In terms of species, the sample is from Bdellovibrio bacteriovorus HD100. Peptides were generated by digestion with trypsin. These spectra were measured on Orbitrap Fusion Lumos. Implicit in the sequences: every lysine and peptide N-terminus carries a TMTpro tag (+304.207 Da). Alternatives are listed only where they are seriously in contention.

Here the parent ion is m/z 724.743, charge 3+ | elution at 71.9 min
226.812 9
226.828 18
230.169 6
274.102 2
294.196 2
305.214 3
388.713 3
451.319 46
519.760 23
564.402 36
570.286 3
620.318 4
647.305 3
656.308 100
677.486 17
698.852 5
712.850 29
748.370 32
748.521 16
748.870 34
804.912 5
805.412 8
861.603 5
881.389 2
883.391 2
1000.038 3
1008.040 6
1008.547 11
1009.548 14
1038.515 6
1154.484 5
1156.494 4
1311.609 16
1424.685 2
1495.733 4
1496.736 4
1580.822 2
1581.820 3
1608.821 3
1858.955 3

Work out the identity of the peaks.
451.32 = y1 | 564.40 = y2 | 677.49 = y3 | 748.52 = y4 | 861.60 = y5 | 388.71 = b4(2+) | 1038.52 = b6 | 519.76 = b6(2+) | 570.29 = b7(2+) | 1311.61 = b9 | 656.31 = b9(2+) | 1424.69 = b10 | 712.85 = b10(2+) | 1495.73 = b11 | 748.37 = b11(2+) | 1608.82 = b12 | 804.91 = b12(2+) | 647.31 = b9-H2O(2+) | 1580.82 = a12 | 274.10 = DTG internal | 305.21 = whole tag | 748.87 = b11(2+) 13C | 805.41 = b12(2+) 13C | 1496.74 = b11 13C | 1581.82 = a12 13C

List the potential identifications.
RGEEFDTGDIALIK
Match probability: 0.99

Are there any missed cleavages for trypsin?
Yes: after R1 (1 in all).